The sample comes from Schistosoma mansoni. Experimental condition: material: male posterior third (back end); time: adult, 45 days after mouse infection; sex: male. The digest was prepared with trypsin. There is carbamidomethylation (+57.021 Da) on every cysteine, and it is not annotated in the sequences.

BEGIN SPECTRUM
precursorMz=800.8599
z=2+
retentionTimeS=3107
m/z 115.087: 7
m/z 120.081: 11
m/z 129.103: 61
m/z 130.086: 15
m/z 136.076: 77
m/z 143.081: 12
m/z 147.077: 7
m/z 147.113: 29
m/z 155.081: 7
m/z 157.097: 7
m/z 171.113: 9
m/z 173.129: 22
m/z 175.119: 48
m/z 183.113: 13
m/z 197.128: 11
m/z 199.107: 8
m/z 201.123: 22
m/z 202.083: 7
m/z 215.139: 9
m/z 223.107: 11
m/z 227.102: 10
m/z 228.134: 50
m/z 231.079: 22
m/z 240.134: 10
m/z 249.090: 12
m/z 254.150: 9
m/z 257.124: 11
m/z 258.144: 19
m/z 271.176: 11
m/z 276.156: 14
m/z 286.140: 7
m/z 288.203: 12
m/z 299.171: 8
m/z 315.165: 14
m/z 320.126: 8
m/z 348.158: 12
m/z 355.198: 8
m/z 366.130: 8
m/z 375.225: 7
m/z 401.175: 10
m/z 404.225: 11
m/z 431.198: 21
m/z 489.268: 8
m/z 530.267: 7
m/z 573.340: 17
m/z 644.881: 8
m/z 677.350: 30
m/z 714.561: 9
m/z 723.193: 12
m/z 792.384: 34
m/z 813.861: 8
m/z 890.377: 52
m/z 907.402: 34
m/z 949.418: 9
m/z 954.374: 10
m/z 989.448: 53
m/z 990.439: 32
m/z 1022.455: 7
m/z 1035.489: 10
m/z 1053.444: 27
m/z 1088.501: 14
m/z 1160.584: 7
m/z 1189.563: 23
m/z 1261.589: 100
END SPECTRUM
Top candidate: SIM(ox)TVVNCM(ox)ESAAR
Estimated confidence: highly likely, 90%
Calculated monoisotopic mass: 1599.7055 Da
Precursor mass error: -0.2 ppm
Bonds covered: 6 of 13
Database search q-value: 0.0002
From protein: Vacuolar assembly/sorting protein D1D2-like protein (Q15EU1)
Position in protein: 88-101
Species: Schistosoma mansoni
Neutral mass: 1599.705 Da
Residues whose order the peaks leave open: S1-I2, T4-V5, N7-E10, S11-A13
Interpreted peaks: y9-CH4SO (989.448), y8-CH4SO (890.377), y1 (175.119), y9 (1053.444), y11-CH4SO (1189.563), b2 (201.123), a2 (173.129), b4-H2O (431.198), b2-H2O (183.113), b3 (348.158), y4 (404.225), y8 (954.374), b5-H2O (530.267)